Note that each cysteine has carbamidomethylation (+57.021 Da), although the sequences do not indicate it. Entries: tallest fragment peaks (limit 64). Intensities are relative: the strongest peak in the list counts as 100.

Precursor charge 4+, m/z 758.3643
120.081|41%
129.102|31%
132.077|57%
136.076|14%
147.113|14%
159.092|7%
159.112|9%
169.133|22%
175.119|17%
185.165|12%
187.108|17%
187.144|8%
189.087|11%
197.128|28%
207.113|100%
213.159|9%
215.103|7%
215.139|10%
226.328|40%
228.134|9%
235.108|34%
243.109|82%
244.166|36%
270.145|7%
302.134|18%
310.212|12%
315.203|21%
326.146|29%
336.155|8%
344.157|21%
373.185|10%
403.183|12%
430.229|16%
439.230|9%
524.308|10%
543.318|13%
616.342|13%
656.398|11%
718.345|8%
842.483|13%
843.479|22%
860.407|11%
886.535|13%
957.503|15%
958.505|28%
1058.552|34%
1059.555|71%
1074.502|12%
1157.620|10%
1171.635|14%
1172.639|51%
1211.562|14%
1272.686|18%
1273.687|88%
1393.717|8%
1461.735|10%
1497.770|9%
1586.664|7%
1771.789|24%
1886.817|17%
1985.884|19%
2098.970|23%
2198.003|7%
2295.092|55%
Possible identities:
* SFTSVDVPVIVN(+0.98)GKDEMHDVEDELAQR, fairly high
Modified residues: deamidation on N12 | Chemical formula: C129H204N34O48S | Calculated mass: 3029.4288 Da | Precursor mass error: -0.2 ppm | Bonds covered: 13 of 26 | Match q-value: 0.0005 | Protein match: Gamma-adducin (Add3, Q62847)
Peak assignments: 207.113 a2, 2295.092 y20, 120.081 imm. F, 235.108 b2, 1771.789 y15, 2098.970 y18, 1985.884 y17, 302.134 SVD internal, 1886.817 y16, 175.119 y1, 1211.562 y10, 616.342 y5, 1074.502 y9, 403.183 TSVD internal, 310.212 PVI internal, 860.407 y7, 524.308 PVIVN(+0.98) internal, 336.155 b3, 718.345 b7-H2O, 1586.664 y13

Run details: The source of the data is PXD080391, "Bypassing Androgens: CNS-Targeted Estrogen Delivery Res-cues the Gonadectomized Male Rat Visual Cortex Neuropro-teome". Taxonomy: Rattus norvegicus. Experimental condition: strain: Brown Norway; material: visual cortex; treatment: orchiectomy. Protein cleavage by trypsin. The instrument was Orbitrap Exploris 480.